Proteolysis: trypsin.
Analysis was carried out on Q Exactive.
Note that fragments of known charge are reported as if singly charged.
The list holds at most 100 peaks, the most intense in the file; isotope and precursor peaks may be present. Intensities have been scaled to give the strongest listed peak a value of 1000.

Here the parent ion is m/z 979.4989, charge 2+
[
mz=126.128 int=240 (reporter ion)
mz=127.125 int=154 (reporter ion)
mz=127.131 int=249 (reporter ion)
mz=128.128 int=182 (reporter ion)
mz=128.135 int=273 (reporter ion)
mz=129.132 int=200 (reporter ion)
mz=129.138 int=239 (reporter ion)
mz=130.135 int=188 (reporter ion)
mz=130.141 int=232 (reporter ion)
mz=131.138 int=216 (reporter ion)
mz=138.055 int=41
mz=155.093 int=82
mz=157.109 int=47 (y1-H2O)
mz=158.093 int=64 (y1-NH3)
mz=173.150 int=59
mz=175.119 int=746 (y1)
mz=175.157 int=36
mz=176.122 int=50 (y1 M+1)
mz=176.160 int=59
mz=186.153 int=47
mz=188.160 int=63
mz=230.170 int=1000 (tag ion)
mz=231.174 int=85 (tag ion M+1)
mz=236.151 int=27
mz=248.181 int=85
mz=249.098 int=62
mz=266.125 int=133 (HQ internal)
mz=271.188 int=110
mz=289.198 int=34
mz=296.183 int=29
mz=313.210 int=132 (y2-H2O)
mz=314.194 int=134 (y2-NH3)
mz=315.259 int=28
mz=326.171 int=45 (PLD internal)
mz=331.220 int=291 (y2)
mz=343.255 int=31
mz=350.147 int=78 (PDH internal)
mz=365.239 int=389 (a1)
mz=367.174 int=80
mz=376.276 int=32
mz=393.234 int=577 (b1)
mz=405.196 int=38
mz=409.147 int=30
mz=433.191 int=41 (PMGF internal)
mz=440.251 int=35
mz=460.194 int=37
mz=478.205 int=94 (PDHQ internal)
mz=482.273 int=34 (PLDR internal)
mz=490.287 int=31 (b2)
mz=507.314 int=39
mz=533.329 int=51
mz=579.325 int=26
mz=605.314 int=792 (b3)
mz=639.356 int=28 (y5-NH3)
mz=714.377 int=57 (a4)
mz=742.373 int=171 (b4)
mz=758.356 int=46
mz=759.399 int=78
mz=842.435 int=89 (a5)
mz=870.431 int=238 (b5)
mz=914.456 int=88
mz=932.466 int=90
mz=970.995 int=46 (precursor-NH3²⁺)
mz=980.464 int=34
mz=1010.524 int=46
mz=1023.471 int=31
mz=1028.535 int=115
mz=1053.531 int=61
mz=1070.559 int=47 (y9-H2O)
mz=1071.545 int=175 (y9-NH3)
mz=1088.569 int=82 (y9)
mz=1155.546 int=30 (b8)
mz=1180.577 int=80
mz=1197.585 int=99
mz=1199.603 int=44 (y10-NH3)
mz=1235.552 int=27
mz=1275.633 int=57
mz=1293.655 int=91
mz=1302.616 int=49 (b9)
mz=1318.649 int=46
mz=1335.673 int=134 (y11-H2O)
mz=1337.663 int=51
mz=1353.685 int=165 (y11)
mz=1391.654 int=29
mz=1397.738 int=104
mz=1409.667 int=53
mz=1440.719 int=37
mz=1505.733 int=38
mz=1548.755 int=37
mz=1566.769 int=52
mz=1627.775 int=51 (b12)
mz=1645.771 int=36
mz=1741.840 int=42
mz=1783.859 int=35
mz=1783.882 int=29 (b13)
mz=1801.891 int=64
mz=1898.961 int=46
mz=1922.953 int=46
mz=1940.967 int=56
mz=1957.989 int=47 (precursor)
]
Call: [TMT6plex]-YPDHQPMGFPLDRR
Estimated confidence: confident
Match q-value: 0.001; Neutral mass: 1956.983 Da; Residues whose order the peaks leave open: P6-G8, P10-D12